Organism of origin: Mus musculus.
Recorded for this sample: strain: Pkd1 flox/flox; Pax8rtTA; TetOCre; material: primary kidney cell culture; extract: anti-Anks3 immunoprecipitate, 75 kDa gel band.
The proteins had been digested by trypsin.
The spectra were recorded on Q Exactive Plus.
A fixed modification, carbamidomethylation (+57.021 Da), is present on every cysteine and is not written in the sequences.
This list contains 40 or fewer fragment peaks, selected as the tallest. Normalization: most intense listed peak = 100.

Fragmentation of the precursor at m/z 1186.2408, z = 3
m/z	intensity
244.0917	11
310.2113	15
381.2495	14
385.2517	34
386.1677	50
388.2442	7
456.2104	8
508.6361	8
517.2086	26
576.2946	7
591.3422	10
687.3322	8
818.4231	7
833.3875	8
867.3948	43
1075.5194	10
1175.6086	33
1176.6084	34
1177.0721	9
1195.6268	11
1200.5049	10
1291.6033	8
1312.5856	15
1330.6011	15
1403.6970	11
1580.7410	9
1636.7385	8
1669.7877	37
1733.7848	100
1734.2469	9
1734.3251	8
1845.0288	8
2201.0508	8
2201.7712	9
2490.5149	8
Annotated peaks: [(1733.78, "y16"), (386.17, "b4"), (867.39, "y16^2+"), (1669.79, "y16-CH4SO"), (517.21, "b5"), (310.21, "internal-LPV"), (1312.59, "b14-H2O"), (1330.60, "b14"), (381.25, "internal-PVIA"), (244.09, "b2"), (1075.52, "y10"), (1200.50, "b13-NH3"), (1636.74, "y15"), (687.33, "y7-NH3"), (456.21, "internal-PTADA"), (833.39, "y8"), (576.29, "y6")]
Ranked matches:
  NEAAMPTADAGSTLPVIAIPGIM[+15.9949]EDELEQTGAEAK | very likely, 90%
Modifications: oxidation on M23
Formula: C150H246N38O57S2
Calculated mass: 3555.6960 Da
Precursor error: +1.3 ppm
Intensity explained: 62%
Cleavages seen: 9 of 34
Protein's organism: Mus musculus
Observed mass: 3555.701 Da
Stretches of unproven order: N1-E2, P6-L14, P15-I19, G21-D25, E26-L27, E28-Q29, T30-K35